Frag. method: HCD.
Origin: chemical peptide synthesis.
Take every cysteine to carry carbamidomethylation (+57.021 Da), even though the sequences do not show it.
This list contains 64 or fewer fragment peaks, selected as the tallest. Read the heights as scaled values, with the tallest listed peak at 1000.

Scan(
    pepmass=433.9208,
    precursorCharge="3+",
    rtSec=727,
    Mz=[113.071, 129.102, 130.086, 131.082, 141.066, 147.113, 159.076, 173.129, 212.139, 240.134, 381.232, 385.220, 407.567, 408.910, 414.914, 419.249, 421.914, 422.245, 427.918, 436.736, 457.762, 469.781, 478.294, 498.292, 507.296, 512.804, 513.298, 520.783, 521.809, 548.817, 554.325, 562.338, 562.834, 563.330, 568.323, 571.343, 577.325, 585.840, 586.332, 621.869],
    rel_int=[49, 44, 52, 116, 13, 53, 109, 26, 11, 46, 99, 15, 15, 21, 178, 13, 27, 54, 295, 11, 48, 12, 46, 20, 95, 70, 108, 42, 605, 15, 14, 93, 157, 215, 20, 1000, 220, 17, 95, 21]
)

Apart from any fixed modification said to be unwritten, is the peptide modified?
No, none.

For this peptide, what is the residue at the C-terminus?
It is lysine (K).

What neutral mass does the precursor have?
1298.741 Da, from (m/z − 1.00728) × 3.

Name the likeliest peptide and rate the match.
GTVSSQRRPALK [near certain, 99%]

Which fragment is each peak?
y1+ = 147.113; y8++ = 478.294; y9++ = 521.809; y10++ = 571.343; y10+++ = 381.232; y11++ = 621.869; y11+++ = 414.914; b2+ = 159.076; b8++ = 436.736; b10++ = 520.783; b11++ = 577.325; y1-H2O+ = 129.102; y1-NH3+ = 130.086; y8-NH3++ = 469.781; y9-H2O++ = 512.804; y9-NH3++ = 513.298; y10-H2O++ = 562.338; y10-NH3++ = 562.834; b2-H2O+ = 141.066; b3-H2O+ = 240.134; b11-H2O++ = 568.323; a2+ = 131.082; p-H2O+++ = 427.918